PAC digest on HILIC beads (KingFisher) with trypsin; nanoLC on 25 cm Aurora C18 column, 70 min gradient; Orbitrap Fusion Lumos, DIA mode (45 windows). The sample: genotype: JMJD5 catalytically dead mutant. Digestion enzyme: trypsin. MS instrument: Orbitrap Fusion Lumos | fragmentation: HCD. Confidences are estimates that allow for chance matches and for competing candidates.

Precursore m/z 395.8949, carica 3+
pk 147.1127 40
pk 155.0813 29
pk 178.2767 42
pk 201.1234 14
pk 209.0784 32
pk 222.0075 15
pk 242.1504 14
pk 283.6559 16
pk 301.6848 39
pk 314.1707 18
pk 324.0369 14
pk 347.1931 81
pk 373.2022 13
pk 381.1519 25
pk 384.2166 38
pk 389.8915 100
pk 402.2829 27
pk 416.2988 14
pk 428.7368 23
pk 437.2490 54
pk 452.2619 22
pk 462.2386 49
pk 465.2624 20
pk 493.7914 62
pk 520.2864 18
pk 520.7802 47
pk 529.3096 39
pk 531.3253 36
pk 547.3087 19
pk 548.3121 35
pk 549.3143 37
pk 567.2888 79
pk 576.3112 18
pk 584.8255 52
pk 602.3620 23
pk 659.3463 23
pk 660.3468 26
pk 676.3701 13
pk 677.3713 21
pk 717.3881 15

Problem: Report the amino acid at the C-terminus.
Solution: Residue: lysine (K).

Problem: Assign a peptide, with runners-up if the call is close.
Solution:
1) QAIRDAERVK: 0.99

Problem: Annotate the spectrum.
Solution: 147.11 (y1+) | 283.66 (b5-H2O++) | 301.68 (y5++) | 389.89 (parent-H2O+++) | 402.28 (y3+) | 428.74 (y7-NH3++) | 437.25 (y7++) | 452.26 (b4-NH3+) | 462.24 (b8-NH3++) | 493.79 (y8++) | 520.29 (b9++) | 529.31 (y9++) | 531.33 (y4+) | 567.29 (b5-NH3+) | 602.36 (y5+) | 717.39 (y6+)